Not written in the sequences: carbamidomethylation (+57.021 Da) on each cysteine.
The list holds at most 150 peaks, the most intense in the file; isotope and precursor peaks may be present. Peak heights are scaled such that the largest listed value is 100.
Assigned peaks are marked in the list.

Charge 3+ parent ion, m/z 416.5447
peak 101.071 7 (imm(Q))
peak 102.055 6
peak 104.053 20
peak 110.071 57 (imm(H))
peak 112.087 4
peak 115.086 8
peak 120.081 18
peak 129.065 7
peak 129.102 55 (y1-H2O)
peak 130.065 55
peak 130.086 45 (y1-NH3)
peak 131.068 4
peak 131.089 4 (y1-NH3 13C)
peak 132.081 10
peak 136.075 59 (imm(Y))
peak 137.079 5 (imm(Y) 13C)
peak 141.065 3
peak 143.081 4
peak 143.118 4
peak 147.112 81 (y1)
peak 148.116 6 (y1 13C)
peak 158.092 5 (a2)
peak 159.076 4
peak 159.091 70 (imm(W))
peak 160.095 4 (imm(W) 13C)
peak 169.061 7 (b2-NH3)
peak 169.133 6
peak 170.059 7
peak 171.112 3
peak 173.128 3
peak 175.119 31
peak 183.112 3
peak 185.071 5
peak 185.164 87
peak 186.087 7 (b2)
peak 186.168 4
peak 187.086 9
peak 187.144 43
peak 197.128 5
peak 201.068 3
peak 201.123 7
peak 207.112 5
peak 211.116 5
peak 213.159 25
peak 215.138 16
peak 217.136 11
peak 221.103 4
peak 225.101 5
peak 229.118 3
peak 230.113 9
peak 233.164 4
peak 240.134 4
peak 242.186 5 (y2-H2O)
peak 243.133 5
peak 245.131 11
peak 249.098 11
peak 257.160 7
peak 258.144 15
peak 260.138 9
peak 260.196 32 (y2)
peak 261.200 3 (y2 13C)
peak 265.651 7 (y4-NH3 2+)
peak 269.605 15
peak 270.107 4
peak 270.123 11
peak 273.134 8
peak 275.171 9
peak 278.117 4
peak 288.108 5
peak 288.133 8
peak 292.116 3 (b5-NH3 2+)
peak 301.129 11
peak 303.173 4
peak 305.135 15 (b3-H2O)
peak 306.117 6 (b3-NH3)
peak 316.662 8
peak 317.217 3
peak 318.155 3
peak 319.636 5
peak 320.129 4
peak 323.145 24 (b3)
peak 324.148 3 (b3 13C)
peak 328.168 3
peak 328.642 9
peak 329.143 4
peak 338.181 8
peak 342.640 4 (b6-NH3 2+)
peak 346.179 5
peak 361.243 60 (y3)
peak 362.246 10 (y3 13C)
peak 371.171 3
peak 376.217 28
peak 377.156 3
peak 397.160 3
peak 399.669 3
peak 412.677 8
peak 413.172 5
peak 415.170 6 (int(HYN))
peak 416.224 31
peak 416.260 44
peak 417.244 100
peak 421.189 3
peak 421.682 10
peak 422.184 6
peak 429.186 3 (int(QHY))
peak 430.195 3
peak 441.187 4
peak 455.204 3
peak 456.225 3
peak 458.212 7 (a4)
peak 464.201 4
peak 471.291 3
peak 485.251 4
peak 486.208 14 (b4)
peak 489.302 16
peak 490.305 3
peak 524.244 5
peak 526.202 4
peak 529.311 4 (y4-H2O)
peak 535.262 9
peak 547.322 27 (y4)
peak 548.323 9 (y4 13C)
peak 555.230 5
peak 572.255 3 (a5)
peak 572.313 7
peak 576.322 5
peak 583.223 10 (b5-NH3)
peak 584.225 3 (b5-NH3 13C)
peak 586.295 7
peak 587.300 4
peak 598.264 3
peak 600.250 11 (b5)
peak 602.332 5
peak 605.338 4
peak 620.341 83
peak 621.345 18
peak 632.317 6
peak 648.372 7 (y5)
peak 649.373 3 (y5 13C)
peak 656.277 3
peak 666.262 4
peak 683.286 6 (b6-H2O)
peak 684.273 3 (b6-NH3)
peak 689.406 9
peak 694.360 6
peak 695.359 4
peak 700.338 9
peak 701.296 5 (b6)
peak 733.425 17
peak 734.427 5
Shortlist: {"GQHYNTWTLK": "99%"}
Modified residues: none
Chemical formula: C57H82N16O16
Calculated monoisotopic mass: 1246.6095 Da
Error: +2.2 ppm
Backbone bonds with an ion: 8 of 9
Neutral mass: 1246.612 Da
Order taken from the database: G1-Q2

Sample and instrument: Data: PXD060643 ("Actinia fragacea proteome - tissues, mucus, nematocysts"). The sample was prepared from Actinia fragacea. Conditions of this sample: material: nematocysts; extract: SDT buffer protein extract, trypsin digest. Proteins were proteolysed with trypsin. These spectra were measured on Q Exactive HF.